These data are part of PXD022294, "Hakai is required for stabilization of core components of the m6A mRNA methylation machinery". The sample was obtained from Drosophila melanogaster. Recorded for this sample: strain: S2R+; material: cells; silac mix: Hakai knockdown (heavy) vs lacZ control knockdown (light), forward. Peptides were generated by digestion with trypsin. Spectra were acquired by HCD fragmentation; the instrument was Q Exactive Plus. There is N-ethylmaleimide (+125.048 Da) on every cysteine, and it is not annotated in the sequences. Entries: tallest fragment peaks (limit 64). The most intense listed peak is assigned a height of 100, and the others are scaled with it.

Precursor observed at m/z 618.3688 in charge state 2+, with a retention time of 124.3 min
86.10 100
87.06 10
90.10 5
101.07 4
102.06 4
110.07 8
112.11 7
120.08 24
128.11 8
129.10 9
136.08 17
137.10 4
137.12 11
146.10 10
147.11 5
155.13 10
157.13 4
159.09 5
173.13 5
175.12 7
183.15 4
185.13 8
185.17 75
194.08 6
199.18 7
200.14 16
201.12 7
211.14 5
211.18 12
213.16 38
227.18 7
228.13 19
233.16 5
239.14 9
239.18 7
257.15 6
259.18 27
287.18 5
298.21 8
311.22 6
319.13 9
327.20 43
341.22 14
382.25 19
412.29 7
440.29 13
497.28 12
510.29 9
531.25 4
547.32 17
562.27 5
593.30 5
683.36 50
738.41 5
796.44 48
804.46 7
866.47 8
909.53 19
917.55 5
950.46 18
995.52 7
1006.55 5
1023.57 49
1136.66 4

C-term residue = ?
Lysine [K].

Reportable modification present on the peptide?
Yes (a heavy SILAC label on K11).

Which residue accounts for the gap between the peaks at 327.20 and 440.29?
A difference of 113.09 is observed; it matches leucine or isoleucine (L/I), residue mass 113.08.

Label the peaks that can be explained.
86.10 imm L/I | 185.17 a2 | 683.36 y6 | 1023.57 y9 | 796.44 y7 | 327.20 b3 | 213.16 b2 | 228.13 internal LN | 909.53 y8 | 382.25 y4 | 200.14 internal LN-CO | 341.22 internal LNL | 440.29 b4 | 497.28 y5 | 137.12 y1-H2O | 155.13 y1 | 87.06 imm N | 412.29 a4 | 227.18 internal LL | 199.18 internal LL-CO | 311.22 y3 | 159.09 imm W | 1006.55 y9-NH3 | 1136.66 y10

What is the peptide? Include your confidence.
VLNLLWDAGVK[+8.0142]
Posterior probability: 99%
Alternatives: nothing close